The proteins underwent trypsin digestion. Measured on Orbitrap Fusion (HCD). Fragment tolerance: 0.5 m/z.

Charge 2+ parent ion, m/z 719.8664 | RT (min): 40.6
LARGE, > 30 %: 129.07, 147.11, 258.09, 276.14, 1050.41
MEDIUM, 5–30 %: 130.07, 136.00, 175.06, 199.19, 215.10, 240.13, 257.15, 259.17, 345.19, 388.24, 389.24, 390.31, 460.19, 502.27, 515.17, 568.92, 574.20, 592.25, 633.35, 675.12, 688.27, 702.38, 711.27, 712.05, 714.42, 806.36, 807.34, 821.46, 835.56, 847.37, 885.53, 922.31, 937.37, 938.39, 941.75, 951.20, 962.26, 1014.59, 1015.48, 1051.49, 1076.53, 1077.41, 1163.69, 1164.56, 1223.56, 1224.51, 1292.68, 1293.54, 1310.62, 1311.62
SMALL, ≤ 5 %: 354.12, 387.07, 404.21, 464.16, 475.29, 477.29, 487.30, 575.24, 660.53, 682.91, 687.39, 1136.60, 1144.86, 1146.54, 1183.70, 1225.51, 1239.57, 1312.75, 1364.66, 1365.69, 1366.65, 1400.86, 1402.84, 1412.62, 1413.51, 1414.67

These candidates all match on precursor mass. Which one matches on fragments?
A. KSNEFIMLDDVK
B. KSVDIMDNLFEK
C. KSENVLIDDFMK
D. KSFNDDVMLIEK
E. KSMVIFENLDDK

D: KSFNDDVMLIEK. The counts of b and y ions that match are 4 for A, 6 for B, 6 for C, 18 for D and 7 for E.

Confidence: confident
Marked peaks: 147.11 y1, 276.14 y2, 389.24 y3, 502.27 y4, 633.35 y5, 847.37 y7, 1076.53 y9, 1223.56 y10, 1310.62 y11, 477.29 b4, 592.25 b5, 354.12 b6^2+, 806.36 b7, 937.37 b8, 1050.41 b9, 1163.69 b10, 129.07 y1-H2O, 258.09 y2-H2O, 714.42 y6-H2O, 1293.54 y11-NH3, 199.19 b2-NH3, 345.19 b3-H2O, 460.19 b4-NH3, 574.20 b5-H2O, 1146.54 b10-NH3, 390.31 y3 isotope, 938.39 b8 isotope, 1051.49 b9 isotope, 1077.41 y9 isotope, 1164.56 b10 isotope